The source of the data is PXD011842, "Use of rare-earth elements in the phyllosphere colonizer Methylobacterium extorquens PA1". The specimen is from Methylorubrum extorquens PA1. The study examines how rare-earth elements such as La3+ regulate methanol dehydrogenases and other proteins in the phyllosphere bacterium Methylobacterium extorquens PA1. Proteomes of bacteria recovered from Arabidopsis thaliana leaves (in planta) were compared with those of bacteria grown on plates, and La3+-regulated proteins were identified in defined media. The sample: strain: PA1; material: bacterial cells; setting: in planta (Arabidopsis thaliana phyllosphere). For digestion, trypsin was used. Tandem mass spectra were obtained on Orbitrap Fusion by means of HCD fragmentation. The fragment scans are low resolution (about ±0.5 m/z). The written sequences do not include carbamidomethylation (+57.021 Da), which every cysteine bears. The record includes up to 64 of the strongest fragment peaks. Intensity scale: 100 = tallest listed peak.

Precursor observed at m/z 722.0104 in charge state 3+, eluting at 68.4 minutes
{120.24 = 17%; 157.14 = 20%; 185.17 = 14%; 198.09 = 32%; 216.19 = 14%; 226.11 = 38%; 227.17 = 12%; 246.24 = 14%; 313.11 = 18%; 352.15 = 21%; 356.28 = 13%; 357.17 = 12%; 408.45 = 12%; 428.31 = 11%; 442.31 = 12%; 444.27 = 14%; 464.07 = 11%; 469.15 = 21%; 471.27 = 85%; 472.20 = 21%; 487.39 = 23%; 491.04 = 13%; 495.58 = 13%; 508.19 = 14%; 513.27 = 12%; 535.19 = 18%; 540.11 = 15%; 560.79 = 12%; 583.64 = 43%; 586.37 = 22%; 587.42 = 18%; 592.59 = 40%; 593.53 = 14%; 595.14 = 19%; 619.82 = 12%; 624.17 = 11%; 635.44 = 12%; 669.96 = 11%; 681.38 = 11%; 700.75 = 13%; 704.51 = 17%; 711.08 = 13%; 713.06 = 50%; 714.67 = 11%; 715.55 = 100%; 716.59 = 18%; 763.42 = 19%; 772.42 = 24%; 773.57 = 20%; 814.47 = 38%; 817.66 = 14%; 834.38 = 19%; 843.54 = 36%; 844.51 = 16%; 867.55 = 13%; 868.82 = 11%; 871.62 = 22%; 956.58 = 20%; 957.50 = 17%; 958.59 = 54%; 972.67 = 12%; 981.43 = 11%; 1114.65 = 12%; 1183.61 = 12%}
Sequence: CVCVEEGFPQSGVGAEIVAR
Est. probability: 0.90
Other possibilities: none
PTMs: only the fixed ones; Bond coverage: 8 of 19; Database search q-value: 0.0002
Peak annotations: 246.24 y(2) | 587.42 y(5) | 715.55 y(7) | 814.47 y(8) | 871.62 y(9) | 958.59 y(10) | 1183.61 y(12) | 592.59 y(12) 2+ | 834.38 b(7) | 981.43 b(8) | 157.14 y(1)-H2O | 120.24 immonium F | 716.59 y(7) isotope